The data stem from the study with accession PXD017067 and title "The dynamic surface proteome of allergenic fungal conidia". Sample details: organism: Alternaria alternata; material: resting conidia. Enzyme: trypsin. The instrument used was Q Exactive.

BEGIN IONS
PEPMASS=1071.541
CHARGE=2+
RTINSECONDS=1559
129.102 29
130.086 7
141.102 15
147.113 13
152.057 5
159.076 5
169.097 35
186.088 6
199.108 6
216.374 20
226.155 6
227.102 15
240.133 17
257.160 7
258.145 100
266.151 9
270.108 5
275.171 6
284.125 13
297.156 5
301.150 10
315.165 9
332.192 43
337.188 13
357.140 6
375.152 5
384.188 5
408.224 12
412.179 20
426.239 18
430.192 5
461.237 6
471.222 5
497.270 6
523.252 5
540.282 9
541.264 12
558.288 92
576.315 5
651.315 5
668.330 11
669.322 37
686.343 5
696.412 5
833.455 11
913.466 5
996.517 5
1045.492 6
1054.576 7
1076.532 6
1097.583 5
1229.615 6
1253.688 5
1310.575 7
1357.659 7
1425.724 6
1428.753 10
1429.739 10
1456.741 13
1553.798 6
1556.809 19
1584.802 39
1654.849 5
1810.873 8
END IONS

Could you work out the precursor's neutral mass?
The expression (m/z − 1.00728) × 2 evaluates to 2141.067 Da.

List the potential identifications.
ASESLTGAGDRIAGAVQPEGQK (99%)

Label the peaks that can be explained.
258.145 → y2-17
558.288 → y5
332.192 → y3
1584.802 → b17
669.322 → y6-17
129.102 → y1-18
412.179 → internal QPEG
1556.809 → a17
227.102 → internal PE
147.113 → y1
1456.741 → b16
284.125 → internal PEG
541.264 → y5-17
668.330 → y6-18
315.165 → y3-17
540.282 → y5-18
1810.873 → b19
257.160 → y2-18
1357.659 → b15
130.086 → y1-17
357.140 → b4-18
199.108 → internal PE-28
1045.492 → b11
461.237 → y4
275.171 → y2
1553.798 → y16
186.088 → internal GQ
1229.615 → b13
1425.724 → y14
913.466 → y9
270.108 → b3-18
523.252 → b11^2
1097.583 → y11
1654.849 → y17
159.076 → b2
686.343 → y6
1253.688 → y12
375.152 → b4

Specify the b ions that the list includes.
b2, b4, b11, b13, b15, b16, b17 and b19.

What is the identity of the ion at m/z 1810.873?
At m/z 1810.873: b19, corresponding to the first 19 residues (ASESLTGAGDRIAGAVQPE), charge 1+.

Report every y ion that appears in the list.
y1, y2, y3, y4, y5, y6, y9, y11, y12, y14, y16 and y17.